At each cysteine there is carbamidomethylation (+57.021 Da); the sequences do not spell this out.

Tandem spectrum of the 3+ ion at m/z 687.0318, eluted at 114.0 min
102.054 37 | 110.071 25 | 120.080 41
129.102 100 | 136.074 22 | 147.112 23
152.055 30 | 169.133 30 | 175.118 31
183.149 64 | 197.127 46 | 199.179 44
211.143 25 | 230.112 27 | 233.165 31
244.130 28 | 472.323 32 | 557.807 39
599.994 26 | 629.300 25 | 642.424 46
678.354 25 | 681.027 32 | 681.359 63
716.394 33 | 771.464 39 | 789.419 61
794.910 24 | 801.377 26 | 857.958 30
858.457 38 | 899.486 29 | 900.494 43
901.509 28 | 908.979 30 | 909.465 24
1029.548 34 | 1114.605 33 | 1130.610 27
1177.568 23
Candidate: SGVTHFTAKTEEEGLALIR
Certainty: 0.50
Alternative assignments: SGVTHFTAKTEEEGLALLR [0.50]
Observed mass: 2058.074 Da
Explained peaks under the best match: 681.359 [parent-NH3+++] | 789.419 [y14++] | 642.424 [y6] | 900.494 [y8] | 120.080 [Imm-F] | 771.464 [y7] | 858.457 [y15++ 13C] | 102.054 [Imm-E] | 1029.548 [y9] | 681.027 [parent-H2O+++] | 472.323 [y4] | 175.118 [y1] | 857.958 [y15++] | 899.486 [y16-H2O++] | 244.130 [b3] | 1130.610 [y10] | 801.377 [b8] | 110.071 [Imm-H] | 629.300 [b6]

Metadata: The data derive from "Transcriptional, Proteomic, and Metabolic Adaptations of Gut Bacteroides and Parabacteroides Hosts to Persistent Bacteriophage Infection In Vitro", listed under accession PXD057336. Enzymatic digestion was performed using trypsin. Precursors were fragmented using HCD; instrument: Orbitrap Exploris 480.